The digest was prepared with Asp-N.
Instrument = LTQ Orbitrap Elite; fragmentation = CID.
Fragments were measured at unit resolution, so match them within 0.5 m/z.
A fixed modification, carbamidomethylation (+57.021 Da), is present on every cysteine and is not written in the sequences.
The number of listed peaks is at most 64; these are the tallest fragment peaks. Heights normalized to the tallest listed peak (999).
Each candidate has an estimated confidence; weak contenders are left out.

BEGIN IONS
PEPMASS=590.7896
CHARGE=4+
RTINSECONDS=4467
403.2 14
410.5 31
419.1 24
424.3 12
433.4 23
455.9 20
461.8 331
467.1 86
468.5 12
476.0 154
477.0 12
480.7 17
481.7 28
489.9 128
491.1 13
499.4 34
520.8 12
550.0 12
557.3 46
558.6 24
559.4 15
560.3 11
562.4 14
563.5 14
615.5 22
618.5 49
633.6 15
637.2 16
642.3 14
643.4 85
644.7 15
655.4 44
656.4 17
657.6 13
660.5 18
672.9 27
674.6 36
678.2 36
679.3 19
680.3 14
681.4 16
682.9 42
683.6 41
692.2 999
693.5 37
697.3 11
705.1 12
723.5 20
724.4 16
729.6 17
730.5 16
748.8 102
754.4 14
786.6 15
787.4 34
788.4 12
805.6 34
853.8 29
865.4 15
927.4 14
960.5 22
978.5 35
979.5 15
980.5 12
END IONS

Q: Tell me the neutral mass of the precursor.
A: The expression (m/z − 1.00728) × 4 evaluates to 2359.129 Da.

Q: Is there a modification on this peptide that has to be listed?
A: Yes - acetylation on the N-terminus.

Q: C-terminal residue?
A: Glutamate, E.

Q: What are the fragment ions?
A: [(693.5, "y5"), (643.4, "y11^2"), (692.2, "y12^2 +P"), (461.8, "y12^3"), (748.8, "y13^2 +L"), (853.8, "y15^2 +PL"), (655.4, "b5"), (433.4, "b7^2 +PL"), (978.5, "b8 +L"), (489.9, "b8^2"), (960.5, "b8-H2O"), (656.4, "b5+i"), (979.5, "b8+i")]

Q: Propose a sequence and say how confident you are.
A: (+42.01)-MDKHTPLLPGDSVFSRCKTE
Probability correct: 0.99
Competing matches: none close

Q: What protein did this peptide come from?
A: Putative phospho-2-dehydro-3-deoxyheptonate aldolase (SPAC24H6.10c, Q09755), residues 1 to 20.